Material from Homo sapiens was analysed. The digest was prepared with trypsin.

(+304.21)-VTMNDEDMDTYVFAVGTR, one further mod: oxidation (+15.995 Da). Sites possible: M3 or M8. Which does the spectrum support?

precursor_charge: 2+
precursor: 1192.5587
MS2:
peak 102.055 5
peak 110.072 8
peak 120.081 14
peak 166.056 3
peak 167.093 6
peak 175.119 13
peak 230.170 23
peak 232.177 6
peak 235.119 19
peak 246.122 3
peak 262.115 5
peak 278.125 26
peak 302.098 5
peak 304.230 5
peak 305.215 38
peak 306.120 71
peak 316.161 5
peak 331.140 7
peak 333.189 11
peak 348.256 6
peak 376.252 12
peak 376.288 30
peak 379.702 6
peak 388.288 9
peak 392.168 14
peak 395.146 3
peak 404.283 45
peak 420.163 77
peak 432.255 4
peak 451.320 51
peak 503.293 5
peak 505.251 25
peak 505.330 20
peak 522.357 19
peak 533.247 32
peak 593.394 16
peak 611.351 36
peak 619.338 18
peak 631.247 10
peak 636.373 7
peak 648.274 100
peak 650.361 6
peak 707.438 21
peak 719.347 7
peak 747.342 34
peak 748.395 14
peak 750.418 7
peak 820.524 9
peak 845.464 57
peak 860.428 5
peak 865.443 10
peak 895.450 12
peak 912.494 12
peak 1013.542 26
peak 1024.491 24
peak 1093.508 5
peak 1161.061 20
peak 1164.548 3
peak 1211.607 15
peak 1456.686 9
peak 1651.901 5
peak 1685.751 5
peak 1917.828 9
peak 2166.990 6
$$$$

Agreement with b3 at 636.373, b4 at 750.418 and b5 at 865.443 is found for M8 but not for M3. M8 is the site: (+304.21)-VTMNDEDM(+15.99)DTYVFAVGTR.

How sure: firm, 99%
Identified fragments: 102.055: imm(E) | 120.081: imm(F) | 175.119: y1 | 305.215: tag ion | 316.161: y3-NH3 | 333.189: y3 | 376.288: a1 | 404.283: b1 | 432.255: y4 | 503.293: y5 | 505.330: b2 | 636.373: b3 | 650.361: y6 | 750.418: b4 | 865.443: b5 | 912.494: y8 | 1013.542: y9 | 1211.607: y11-CH4SO